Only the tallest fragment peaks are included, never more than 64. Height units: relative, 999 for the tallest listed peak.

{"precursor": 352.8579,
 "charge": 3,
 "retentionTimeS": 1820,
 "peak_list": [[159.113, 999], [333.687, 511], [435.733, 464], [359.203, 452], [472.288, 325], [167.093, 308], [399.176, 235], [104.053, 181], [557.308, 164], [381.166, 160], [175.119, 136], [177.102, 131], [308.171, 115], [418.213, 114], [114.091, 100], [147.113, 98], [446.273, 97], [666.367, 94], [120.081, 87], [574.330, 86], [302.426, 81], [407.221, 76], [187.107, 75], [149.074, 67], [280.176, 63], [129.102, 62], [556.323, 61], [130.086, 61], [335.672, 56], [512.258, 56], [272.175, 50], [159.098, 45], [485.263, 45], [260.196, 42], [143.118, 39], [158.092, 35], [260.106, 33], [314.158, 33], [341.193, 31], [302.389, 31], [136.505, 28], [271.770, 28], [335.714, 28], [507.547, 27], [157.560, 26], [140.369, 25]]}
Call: SVGFH(cam)LPSR (confidence 90%)
Mods: carbamidomethylation on H5 | Elemental formula: C47H73N15O13 | Monoisotopic mass: 1055.5512 Da | Intensity explained: 63% | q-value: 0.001 | Source protein: Apolipoprotein B-100 (APOB, P04114) | Organism: Homo sapiens
Marked peaks: y1+ 175.12 | y3+ 359.20 | y4+ 472.29 | y5+ 666.37 | y5++ 333.69 | y6++ 407.22 | y7++ 435.73 | y8++ 485.26 | b2+ 187.11 | y1-NH3+ 158.09 | y3-H2O+ 341.19 | a2+ 159.11 | H(cam)L-CO internal 280.18 | H(cam)L internal 308.17 | GFH(cam) internal 399.18 | GFH(cam)L internal 512.26 | imm(F) 120.08

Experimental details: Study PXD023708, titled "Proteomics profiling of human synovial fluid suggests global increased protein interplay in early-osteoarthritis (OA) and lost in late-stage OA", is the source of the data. Material from Homo sapiens was analysed. Sample details: material: synovial fluid; clinical group: knee osteoarthritis. The enzyme used for digestion was trypsin. The mass spectrometer used was Q Exactive HF-X, with HCD as the fragmentation method.